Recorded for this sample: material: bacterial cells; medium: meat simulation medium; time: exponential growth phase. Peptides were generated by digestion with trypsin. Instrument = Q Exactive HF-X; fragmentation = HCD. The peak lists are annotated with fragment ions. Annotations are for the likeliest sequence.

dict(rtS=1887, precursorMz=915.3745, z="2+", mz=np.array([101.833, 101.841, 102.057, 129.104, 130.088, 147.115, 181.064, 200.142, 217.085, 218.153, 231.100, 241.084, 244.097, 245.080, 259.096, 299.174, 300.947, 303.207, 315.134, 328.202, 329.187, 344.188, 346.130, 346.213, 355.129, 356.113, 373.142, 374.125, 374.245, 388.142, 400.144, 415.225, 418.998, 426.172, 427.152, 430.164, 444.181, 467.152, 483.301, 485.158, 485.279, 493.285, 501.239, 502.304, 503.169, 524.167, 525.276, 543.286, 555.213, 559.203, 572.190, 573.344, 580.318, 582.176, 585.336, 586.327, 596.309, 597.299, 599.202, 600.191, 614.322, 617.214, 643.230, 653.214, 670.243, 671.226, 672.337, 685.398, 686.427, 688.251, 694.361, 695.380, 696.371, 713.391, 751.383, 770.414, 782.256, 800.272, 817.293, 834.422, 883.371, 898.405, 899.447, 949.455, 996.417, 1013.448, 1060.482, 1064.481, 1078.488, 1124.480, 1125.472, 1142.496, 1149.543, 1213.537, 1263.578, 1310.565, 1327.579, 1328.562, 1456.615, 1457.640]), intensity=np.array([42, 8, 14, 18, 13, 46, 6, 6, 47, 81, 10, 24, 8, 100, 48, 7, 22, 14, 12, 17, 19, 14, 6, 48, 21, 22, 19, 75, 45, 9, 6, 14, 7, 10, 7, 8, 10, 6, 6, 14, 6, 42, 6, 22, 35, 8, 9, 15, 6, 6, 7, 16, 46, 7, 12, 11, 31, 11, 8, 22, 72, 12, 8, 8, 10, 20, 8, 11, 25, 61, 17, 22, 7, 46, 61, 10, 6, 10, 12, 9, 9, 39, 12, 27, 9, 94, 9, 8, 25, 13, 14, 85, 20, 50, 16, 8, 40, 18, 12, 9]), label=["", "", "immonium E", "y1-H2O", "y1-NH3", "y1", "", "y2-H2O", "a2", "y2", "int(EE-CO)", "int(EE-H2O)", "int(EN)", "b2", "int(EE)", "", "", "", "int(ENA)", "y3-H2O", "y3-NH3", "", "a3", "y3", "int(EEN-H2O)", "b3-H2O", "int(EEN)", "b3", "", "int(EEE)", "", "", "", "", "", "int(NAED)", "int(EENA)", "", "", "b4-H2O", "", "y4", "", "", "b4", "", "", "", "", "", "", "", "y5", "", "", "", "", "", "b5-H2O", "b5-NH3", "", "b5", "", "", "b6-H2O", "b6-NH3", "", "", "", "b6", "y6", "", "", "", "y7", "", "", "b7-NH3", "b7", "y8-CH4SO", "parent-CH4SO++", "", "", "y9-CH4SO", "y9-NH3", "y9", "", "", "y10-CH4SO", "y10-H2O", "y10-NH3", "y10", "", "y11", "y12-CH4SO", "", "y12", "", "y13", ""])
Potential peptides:
1. DEEENAEDM[Oxidation]GNSFQAK: very high, 99%
Elemental formula: C72H108N20O34S
Calculated mass: 1828.7058 Da
Precursor error: +15.7 ppm
Intensity explained: 66%
Backbone bonds with an ion: 13 of 15
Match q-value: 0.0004
Protein match: ABC transporter permease (BTBSAS_50134, A0A1D2LMK8)
Location: 120-135
Precursor neutral mass: 1828.734 Da
Order taken from the database: D1-E2, D8-M9